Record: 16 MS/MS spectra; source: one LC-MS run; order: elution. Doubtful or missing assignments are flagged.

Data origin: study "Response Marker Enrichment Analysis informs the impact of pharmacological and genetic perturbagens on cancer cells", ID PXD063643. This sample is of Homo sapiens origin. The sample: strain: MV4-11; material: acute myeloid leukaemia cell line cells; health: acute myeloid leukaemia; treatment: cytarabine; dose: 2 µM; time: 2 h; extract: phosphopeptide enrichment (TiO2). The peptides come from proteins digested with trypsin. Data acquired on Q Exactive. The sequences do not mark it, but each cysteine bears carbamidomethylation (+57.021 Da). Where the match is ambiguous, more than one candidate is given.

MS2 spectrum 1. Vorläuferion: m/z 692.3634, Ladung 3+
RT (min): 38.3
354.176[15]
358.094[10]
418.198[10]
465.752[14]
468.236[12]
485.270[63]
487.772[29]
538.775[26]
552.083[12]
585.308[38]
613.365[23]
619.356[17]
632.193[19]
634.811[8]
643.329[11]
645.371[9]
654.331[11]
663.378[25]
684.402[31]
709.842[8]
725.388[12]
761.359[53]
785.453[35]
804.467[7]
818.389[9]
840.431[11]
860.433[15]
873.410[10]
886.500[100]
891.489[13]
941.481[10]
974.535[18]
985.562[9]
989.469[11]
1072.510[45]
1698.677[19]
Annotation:
m/z 354.176: int(PQQ)
m/z 485.270: y4
m/z 613.365: y5
m/z 663.378: b7-H3PO4
m/z 684.402: y6
m/z 761.359: b7
m/z 785.453: y7
m/z 860.433: b8
m/z 886.500: y8
m/z 891.489: b9-H3PO4
m/z 985.562: y9
m/z 989.469: b9
m/z 1072.510: b10-H2O
Peptide: TS(ph)PKPAVVETVTTAKPQQI
How sure: high, 90%
Not ruled out: T(ph)SPKPAVVETVTTAKPQQI [very low, 10%]
The site of the modification is ambiguous.
Modified residues: phosphorylation on S2
Bond coverage: 9 of 18
Precursor neutral mass: 2074.068 Da
Peptide ends: one end was not made by the enzyme

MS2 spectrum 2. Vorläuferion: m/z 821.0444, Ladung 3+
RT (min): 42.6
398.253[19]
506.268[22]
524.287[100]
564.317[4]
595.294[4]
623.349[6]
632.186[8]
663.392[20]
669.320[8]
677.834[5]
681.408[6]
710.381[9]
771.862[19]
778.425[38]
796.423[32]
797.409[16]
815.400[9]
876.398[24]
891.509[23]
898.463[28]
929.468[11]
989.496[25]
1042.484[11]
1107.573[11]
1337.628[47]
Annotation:
m/z 398.253: b3
m/z 506.268: y5-H2O
m/z 524.287: y5
m/z 564.317: b5-H3PO4
m/z 623.349: y6
m/z 663.392: b6-H3PO4
m/z 669.320: b12-H3PO4(2+)
m/z 710.381: y7
m/z 778.425: b7-H3PO4
m/z 797.409: y8
m/z 876.398: b7
m/z 891.509: b8-H3PO4
m/z 898.463: y9
m/z 989.496: b8
m/z 1107.573: b10-H3PO4
m/z 1337.628: b12-H3PO4
Peptide: IRQPS(ph)VDLTDDDQTSSVPHSAI
How sure: very high, 99%
Modified residues: phosphorylation on S5
Bond coverage: 8 of 21
Precursor neutral mass: 2460.111 Da
Peptide ends: one end was not made by the enzyme

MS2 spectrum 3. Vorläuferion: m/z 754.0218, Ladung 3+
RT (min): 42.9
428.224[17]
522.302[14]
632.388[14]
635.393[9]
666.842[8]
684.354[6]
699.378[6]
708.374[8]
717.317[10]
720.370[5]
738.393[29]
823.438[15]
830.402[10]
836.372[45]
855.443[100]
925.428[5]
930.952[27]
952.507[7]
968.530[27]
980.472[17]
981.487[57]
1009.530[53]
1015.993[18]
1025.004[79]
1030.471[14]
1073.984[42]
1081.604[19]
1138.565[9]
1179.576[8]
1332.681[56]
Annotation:
m/z 522.302: y4
m/z 635.393: y5
m/z 666.842: y12(2+)
m/z 830.402: b8-H3PO4
m/z 930.952: y17-H3PO4(2+)
m/z 952.507: y8
m/z 981.487: y18-H3PO4(2+)
m/z 1009.530: y9
m/z 1025.004: y19-H3PO4(2+)
m/z 1030.471: y18(2+)
m/z 1073.984: y19(2+)
m/z 1138.565: y10
m/z 1332.681: y12
Peptide: ISTSESRS(ph)PPEGDTTLFLSR
How sure: low, 50%
Not ruled out: ISTSES(ph)RSPPEGDTTLFLSR [very low, 20%]; ISTS(ph)ESRSPPEGDTTLFLSR [very low, 15%]
The site of the modification is ambiguous.
Precursor neutral mass: 2259.044 Da

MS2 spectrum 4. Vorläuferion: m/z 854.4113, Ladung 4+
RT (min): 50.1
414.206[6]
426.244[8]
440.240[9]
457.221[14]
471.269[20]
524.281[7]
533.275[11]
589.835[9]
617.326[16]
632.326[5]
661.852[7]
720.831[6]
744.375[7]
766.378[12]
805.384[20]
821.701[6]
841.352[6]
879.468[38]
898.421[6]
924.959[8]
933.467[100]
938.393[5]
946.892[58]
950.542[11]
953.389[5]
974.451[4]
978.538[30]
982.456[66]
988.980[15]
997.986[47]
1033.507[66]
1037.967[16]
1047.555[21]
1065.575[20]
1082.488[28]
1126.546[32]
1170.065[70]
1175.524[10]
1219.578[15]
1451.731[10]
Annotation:
m/z 440.240: b9(2+)
m/z 471.269: y4
m/z 524.281: b11-H2O(2+)
m/z 617.326: b12-H2O(2+)
m/z 661.852: b13(2+)
m/z 744.375: y7-H3PO4
m/z 766.378: b8
m/z 805.384: y14(2+)
m/z 879.468: b9
m/z 933.467: y17-H3PO4(2+)
m/z 950.542: a10
m/z 953.389: y8-NH3
m/z 978.538: b10
m/z 982.456: y17(2+)
m/z 997.986: y18-H3PO4(2+)
m/z 1033.507: y19-H3PO4(2+)
m/z 1037.967: y18-H2O(2+)
m/z 1047.555: b11-H2O
m/z 1065.575: b11
m/z 1082.488: y19(2+)
m/z 1126.546: y20-H3PO4(2+)
m/z 1170.065: y21-H3PO4(2+)
m/z 1175.524: y20(2+)
m/z 1219.578: y22-H3PO4(2+)
m/z 1451.731: b14
Peptide: EGRPPATGLVSWAEPEQRPEASVQFGS(ph)PQAR
How sure: high, 90%
Modified residues: phosphorylation on S27
Bond coverage: 9 of 30
Precursor neutral mass: 3413.616 Da
Peptide ends: one end was not made by the enzyme

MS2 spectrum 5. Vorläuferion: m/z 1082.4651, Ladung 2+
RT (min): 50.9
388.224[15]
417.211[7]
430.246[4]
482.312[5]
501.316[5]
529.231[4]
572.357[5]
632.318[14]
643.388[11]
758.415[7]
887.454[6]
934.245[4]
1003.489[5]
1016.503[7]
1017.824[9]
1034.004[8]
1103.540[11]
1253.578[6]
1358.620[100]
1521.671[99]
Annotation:
m/z 388.224: y4
m/z 417.211: b4
m/z 501.316: y5
m/z 572.357: y6
m/z 643.388: y7
m/z 758.415: y8
m/z 887.454: y9
m/z 1016.503: y10
m/z 1103.540: y11
m/z 1358.620: y14-H3PO4
m/z 1521.671: y15-H3PO4
Peptide: TMALQYGS(ph)ESEEDAALAAAR
How sure: high, 85%
Not ruled out: TMALQYGSES(ph)EEDAALAAAR [very low, 15%]
The site of the modification is ambiguous.
Modified residues: phosphorylation on S8
Bond coverage: 9 of 19
Precursor neutral mass: 2162.916 Da
Peptide ends: one end was not made by the enzyme

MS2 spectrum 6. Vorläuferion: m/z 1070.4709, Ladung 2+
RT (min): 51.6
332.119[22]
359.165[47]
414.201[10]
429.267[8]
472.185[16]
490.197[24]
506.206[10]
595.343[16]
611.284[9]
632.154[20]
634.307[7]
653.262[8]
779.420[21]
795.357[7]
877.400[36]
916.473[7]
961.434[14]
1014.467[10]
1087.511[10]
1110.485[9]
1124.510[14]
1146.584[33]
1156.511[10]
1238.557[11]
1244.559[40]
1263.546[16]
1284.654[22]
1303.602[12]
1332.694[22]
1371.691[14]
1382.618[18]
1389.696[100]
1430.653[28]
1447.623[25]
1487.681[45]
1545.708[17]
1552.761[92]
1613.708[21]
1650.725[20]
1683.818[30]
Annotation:
m/z 429.267: y4
m/z 472.185: b5-H2O
m/z 490.197: b5
m/z 595.343: y6-H3PO4
m/z 653.262: b6
m/z 779.420: y8-H3PO4
m/z 877.400: y8
m/z 916.473: y9-H3PO4
m/z 1014.467: y9
m/z 1146.584: y11-H3PO4
m/z 1244.559: y11
m/z 1263.546: b12
m/z 1332.694: y13-H3PO4
m/z 1389.696: y14-H3PO4
m/z 1430.653: y13
m/z 1447.623: b14
m/z 1487.681: y14
m/z 1552.761: y15-H3PO4
m/z 1613.708: b16-H3PO4
m/z 1650.725: y15
m/z 1683.818: y16-H3PO4
Peptide: SAAEMYGSVTEHPSPS(ph)PLLS
How sure: moderate, 75%
Not ruled out: SAAEMYGSVTEHPSPSPLLS(ph) [very low, 10%]
The site of the modification is ambiguous.
Precursor neutral mass: 2138.927 Da

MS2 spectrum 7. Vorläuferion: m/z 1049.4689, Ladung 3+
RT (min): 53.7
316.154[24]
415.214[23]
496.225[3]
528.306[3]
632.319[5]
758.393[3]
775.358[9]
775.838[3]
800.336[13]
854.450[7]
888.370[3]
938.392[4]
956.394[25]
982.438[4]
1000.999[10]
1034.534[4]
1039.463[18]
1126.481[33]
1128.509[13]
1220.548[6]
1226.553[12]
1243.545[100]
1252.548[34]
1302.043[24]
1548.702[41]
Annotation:
m/z 316.154: b3
m/z 415.214: b4
m/z 496.225: y4
m/z 528.306: b5
m/z 982.438: y9
m/z 1039.463: y10
m/z 1126.481: y11
m/z 1548.702: y15
Peptide: DSLVLPLTQSSSDSS(ph)PPEVSGPSSSQMSMK isolated at M+1
How sure: low, 40%
Not ruled out: DSLVLPLTQS(ph)SSDSSPPEVSGPSSSQMSMK isolated at M+1 [very low, 10%]; DSLVLPLTQSS(ph)SDSSPPEVSGPSSSQMSMK isolated at M+1 [very low, 10%]; DSLVLPLTQSSS(ph)DSSPPEVSGPSSSQMSMK isolated at M+1 [very low, 10%]
The site of the modification is ambiguous.
Precursor neutral mass: 3145.385 Da (M+1 peak)

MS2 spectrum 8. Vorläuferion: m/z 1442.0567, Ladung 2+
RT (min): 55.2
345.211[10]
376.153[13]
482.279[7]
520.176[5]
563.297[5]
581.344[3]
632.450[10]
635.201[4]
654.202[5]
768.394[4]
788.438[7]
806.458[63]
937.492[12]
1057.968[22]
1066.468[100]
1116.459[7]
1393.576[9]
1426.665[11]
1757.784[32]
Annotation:
m/z 345.211: y3
m/z 376.153: int(YDP)
m/z 482.279: y4
m/z 520.176: b5-H2O
m/z 563.297: int(PQVHT)
m/z 581.344: y5
m/z 635.201: b6-H2O
m/z 788.438: y7-H2O
m/z 806.458: y7
m/z 937.492: y8
m/z 1066.468: y18-H3PO4(2+)
Peptide: DGDSYDPYDFS(ph)DTEEEMPQVHTPK isolated at M+1
How sure: low, 50%
Not ruled out: DGDSYDPYDFSDT(ph)EEEMPQVHTPK isolated at M+1 [very low, 30%]; DGDS(ph)YDPYDFSDTEEEMPQVHTPK isolated at M+1 [very low, 5%]
The site of the modification is ambiguous.
Precursor neutral mass: 2882.099 Da (M+1 peak)

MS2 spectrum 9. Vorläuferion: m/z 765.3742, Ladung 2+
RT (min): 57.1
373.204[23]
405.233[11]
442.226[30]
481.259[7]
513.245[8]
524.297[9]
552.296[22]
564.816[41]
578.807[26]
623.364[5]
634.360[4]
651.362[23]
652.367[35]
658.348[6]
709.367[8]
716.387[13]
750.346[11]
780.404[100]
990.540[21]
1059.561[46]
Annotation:
m/z 373.204: y4
m/z 405.233: b4
m/z 442.226: y5-H3PO4
m/z 481.259: int(PVHF)
m/z 513.245: int(HFVE)
m/z 524.297: a5
m/z 552.296: b5
m/z 578.807: b11-H3PO4(2+)
m/z 623.364: a6
m/z 651.362: b6
m/z 652.367: y7-H3PO4
m/z 709.367: int(PVHFVE)
m/z 716.387: precursor-H3PO4(2+)
m/z 750.346: y7
m/z 780.404: b7
m/z 990.540: b9
m/z 1059.561: b10-H3PO4
Peptide: APVHFVEPLS(ph)PTGV
How sure: very high, 99%
Modified residues: phosphorylation on S10
Bond coverage: 6 of 13
Precursor neutral mass: 1528.734 Da
Peptide ends: one end was not made by the enzyme

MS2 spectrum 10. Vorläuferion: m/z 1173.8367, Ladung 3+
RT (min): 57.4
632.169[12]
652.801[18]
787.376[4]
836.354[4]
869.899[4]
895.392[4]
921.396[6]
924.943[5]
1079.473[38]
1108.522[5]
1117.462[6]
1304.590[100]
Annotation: nothing assigned
Peptide: unknown
Precursor neutral mass: 3518.488 Da

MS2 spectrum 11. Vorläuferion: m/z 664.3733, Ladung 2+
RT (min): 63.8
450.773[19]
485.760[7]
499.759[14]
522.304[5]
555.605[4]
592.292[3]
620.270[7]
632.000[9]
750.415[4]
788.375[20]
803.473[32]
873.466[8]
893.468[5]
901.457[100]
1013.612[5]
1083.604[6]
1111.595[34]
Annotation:
m/z 450.773: b9-H3PO4(2+)
m/z 499.759: b9(2+)
m/z 522.304: b5-H3PO4
m/z 788.375: b7
m/z 803.473: b8-H3PO4
m/z 873.466: a8
m/z 901.457: b8
m/z 1013.612: b10-H3PO4
m/z 1083.604: a10
m/z 1111.595: b10
Peptide: KQS(ph)PVPALPIVV
How sure: high, 90%
Modified residues: phosphorylation on S3
Bond coverage: 4 of 11
Precursor neutral mass: 1326.732 Da
Peptide ends: one end was not made by the enzyme

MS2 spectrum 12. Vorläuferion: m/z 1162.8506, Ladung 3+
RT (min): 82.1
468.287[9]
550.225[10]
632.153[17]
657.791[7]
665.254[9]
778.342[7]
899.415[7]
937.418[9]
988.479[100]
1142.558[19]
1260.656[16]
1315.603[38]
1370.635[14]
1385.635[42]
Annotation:
m/z 468.287: b4
m/z 550.225: y4
m/z 657.791: y12-H3PO4(2+)
m/z 665.254: y5
m/z 778.342: y6
m/z 899.415: b8-NH3
m/z 988.479: y8
m/z 1142.558: y10-H3PO4
m/z 1385.635: y13-H3PO4
Peptide: LTPRPS(ph)PSPMIESTPMSIAGDAT(ph)PLLDEMDR isolated at M+1
How sure: very low, 30%
Not ruled out: LTPRPSPS(ph)PMIESTPMSIAGDAT(ph)PLLDEMDR isolated at M+1 [very low, 30%]; LTPRPSPSPMIEST(ph)PMSIAGDAT(ph)PLLDEMDR isolated at M+1 [very low, 10%]; LT(ph)PRPSPSPMIESTPMSIAGDAT(ph)PLLDEMDR isolated at M+1 [very low, 5%]
The site of the modification is ambiguous.
Precursor neutral mass: 3485.530 Da (M+1 peak)

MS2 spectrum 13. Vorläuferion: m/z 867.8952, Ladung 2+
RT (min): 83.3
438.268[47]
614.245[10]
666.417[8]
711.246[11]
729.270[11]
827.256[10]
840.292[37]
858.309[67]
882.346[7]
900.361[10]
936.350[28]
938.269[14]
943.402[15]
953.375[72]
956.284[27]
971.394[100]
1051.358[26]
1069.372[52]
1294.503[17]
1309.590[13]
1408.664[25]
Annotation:
m/z 438.268: int(PQLV)
m/z 614.245: b6-H3PO4
m/z 666.417: y6
m/z 729.270: b7-H3PO4
m/z 827.256: b7
m/z 858.309: b8-H3PO4
m/z 938.269: b8-H2O
m/z 956.284: b8
m/z 971.394: b9-H3PO4
m/z 1051.358: b9-H2O
m/z 1069.372: b9
m/z 1294.503: b11
m/z 1309.590: b12-H3PO4
m/z 1408.664: b13-H3PO4
Peptide: ATNES(ph)EDEIPQLVPI
How sure: moderate, 70%
Not ruled out: AT(ph)NESEDEIPQLVPI [very low, 25%]
The site of the modification is ambiguous.
Precursor neutral mass: 1733.776 Da

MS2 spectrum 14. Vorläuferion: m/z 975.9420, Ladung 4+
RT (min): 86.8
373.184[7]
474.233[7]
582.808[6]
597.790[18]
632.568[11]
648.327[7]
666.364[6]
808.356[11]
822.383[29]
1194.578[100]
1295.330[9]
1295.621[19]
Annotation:
m/z 373.184: int(PFQ)
m/z 474.233: int(PFQT)
m/z 597.790: y11(2+)
m/z 648.327: y6
m/z 808.356: b8-H3PO4
m/z 822.383: y8
m/z 1194.578: y11
m/z 1295.621: y12
Peptide: GQYYGGS(ph)LPNVNQIGSGTMDLPFQTPFQSSGLDTSR isolated at M+1
How sure: very low, 20%
Not ruled out: GQYYGGSLPNVNQIGS(ph)GTMDLPFQTPFQSSGLDTSR isolated at M+1 [very low, 15%]; GQYYGGSLPNVNQIGSGT(ph)MDLPFQTPFQSSGLDTSR isolated at M+1 [very low, 5%]
The site of the modification is ambiguous.
Precursor neutral mass: 3899.739 Da (M+1 peak)

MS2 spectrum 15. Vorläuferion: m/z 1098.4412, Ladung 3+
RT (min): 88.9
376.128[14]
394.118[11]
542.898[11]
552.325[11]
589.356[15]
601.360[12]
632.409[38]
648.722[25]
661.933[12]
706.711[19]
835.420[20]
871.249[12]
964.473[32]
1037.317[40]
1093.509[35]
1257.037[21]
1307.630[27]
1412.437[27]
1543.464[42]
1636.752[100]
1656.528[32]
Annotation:
m/z 589.356: y5
m/z 706.711: b12(2+)
m/z 835.420: y7
m/z 964.473: y8
m/z 1037.317: b9
m/z 1093.509: y9
m/z 1307.630: y11
m/z 1412.437: b12
m/z 1543.464: b13
m/z 1636.752: y14
m/z 1656.528: b14
Peptide: HADNS(ph)SDTEMEDMIAEETLEEMDSELLK isolated at M+1
How sure: low, 40%
Not ruled out: HADNSS(ph)DTEMEDMIAEETLEEMDSELLK isolated at M+1 [low, 40%]; HADNSSDT(ph)EMEDMIAEETLEEMDSELLK isolated at M+1 [very low, 10%]
The site of the modification is ambiguous.
Precursor neutral mass: 3292.302 Da (M+1 peak)

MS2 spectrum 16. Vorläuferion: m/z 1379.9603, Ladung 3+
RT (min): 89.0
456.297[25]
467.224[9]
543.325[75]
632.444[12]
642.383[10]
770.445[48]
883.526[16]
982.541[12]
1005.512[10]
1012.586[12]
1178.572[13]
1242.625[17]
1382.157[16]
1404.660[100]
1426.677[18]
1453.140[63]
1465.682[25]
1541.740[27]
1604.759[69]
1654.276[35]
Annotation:
m/z 456.297: y4
m/z 543.325: y5
m/z 642.383: y6
m/z 770.445: y8
m/z 883.526: y9
m/z 1012.586: y10
m/z 1242.625: y12
m/z 1404.660: y26-H3PO4(2+)
m/z 1426.677: y14-H2O
m/z 1604.759: y30-H3PO4(2+)
m/z 1654.276: y31-H3PO4(2+)
Peptide: AGSSSLTQVTDLAPS(ph)LHDLDN(deam)IFDNSDDDELGAVSPALR isolated at M+1
How sure: very low, 35%
Not ruled out: AGSSSLTQVTDLAPS(ph)LHDLDNIFDN(deam)SDDDELGAVSPALR isolated at M+1 [very low, 25%]; AGSSSLTQVTDLAPSLHDLDNIFDNS(ph)DDDELGAVSPALR isolated at M+2 [very low, 20%]; AGSSSLTQVTDLAPS(ph)LHDLDNIFDNSDDDELGAVSPALR isolated at M+2 [very low, 5%]
Precursor neutral mass: 4136.859 Da (M+1 peak)